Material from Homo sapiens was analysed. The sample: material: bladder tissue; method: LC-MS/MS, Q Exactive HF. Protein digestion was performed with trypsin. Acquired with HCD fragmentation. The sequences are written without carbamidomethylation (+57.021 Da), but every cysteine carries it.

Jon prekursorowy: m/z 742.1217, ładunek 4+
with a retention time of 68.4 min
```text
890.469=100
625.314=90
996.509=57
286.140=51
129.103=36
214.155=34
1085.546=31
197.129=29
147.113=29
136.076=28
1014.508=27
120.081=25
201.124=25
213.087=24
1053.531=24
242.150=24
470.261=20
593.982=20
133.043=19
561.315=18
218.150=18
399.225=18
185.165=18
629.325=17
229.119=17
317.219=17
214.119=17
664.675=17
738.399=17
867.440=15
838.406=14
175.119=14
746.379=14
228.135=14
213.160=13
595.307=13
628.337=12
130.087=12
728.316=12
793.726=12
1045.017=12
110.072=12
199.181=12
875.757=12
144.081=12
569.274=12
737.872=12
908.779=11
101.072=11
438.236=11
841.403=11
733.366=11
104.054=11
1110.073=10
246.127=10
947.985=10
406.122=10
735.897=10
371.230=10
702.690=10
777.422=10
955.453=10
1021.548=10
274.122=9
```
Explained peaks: 147.113 is y1, 218.150 is y2, 317.219 is y3, 595.307 is y5, 777.422 is y13++, 890.469 is y15++, 593.982 is y15+++, 947.985 is y16++, 996.509 is y17++, 664.675 is y17+++, 1053.531 is y18++, 702.690 is y18+++, 1110.073 is y19++, 793.726 is y20+++, 242.150 is b2, 129.103 is y1-H2O, 130.087 is y1-NH3, 201.124 is y2-NH3, 1045.017 is y18-NH3++, 438.236 is b4-NH3, 569.274 is b5-NH3, 728.316 is b6-H2O, 841.403 is b7-H2O, 955.453 is b8-H2O, 101.072 is a1, 214.155 is a2, 185.165 is int LV-CO, 213.087 is int PD, 213.160 is int LV, 214.119 is int VN, 228.135 is int IN, 246.127 is int CI-CO, 274.122 is int CI, 286.140 is int DVA, 406.122 is int NMC, 104.054 is imm(M), 133.043 is imm(C(cam)), 136.076 is imm(Y)
Ranking:
- QLVNMCINPDPEKRPDVTYVYDVAK as its M+1 isotope	probable, 90%
Modifications: only the fixed ones | Chemical formula: C130H206N34O41S2 | Monoisotopic mass: 2963.4521 Da | Residues the ladder does not order: Q1-L2, V3-M5, P11-E12, K13-V20, Y21-D22